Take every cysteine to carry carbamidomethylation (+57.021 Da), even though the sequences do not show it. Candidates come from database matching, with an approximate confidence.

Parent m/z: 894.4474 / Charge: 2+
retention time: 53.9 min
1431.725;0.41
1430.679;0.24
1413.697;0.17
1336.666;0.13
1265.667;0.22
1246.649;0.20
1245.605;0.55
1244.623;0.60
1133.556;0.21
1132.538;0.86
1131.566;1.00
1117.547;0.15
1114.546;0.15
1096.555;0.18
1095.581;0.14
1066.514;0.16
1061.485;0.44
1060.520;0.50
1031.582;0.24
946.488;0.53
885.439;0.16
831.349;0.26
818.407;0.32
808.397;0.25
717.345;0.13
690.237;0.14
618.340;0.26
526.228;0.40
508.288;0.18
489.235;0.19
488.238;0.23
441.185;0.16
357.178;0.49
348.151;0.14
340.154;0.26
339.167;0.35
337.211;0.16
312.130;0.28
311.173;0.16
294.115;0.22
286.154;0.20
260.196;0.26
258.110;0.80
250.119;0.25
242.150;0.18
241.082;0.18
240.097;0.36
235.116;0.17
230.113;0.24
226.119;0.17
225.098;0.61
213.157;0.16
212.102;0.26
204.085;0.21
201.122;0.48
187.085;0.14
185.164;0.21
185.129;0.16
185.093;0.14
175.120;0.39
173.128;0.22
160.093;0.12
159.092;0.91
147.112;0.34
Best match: SHSFPHPLYDM(ox)SLLK
Posterior probability: 60%
Identified fragments:
- 225.10: b2+
- 147.11: y1+
- 312.13: b3+
- 260.20: y2+
- 1031.58: y9-CH4SO+
- 294.12: b3-H2O+
- 1066.51: b9+
- 441.19: b4-H2O+
- 885.44: y7+
- 1095.58: y9+

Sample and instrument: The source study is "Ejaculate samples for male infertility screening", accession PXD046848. Source organism: Homo sapiens. Sample details: material: seminal plasma; clinical group: healthy normozoospermic fertile. enzyme=trypsin. Acquisition was done on Q Exactive HF.